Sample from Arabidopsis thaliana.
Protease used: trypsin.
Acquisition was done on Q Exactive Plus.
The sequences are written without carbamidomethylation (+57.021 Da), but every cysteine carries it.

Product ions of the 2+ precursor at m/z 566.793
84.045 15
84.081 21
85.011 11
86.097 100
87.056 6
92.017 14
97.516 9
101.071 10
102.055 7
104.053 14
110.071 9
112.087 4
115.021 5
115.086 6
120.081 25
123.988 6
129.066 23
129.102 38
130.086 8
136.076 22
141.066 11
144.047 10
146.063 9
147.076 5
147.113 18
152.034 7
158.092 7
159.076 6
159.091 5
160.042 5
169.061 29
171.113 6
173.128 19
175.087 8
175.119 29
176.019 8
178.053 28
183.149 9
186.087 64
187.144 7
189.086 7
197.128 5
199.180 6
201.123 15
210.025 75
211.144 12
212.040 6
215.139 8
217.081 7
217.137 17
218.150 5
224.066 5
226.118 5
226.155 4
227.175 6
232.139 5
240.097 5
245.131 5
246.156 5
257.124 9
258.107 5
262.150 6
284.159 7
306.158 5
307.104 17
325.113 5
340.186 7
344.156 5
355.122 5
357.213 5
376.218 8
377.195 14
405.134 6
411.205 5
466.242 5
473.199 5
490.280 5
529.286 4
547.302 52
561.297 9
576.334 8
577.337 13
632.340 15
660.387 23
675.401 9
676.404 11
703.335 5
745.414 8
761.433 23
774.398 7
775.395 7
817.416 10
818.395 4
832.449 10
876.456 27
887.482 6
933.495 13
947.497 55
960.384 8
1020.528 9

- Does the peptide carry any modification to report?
  No modification to report.

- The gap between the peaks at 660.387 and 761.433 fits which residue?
  Difference 101.046, in line with threonine (T) (residue mass 101.048).

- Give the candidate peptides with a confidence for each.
  1. GQADTIGIAMR (near certain)

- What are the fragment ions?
  84.05 (immonium Q-17) | 86.10 (immonium L/I) | 101.07 (immonium Q) | 104.05 (immonium M) | 112.09 (immonium R-17) | 158.09 (a_2) | 169.06 (b_2-17) | 175.12 (y_1) | 186.09 (b_2) | 240.10 (b_3-17) | 257.12 (b_3) | 306.16 (y_2) | 355.12 (b_4-17) | 377.20 (y_3) | 473.20 (b_5) | 490.28 (y_4) | 547.30 (y_5) | 660.39 (y_6) | 761.43 (y_7) | 876.46 (y_8) | 947.50 (y_9)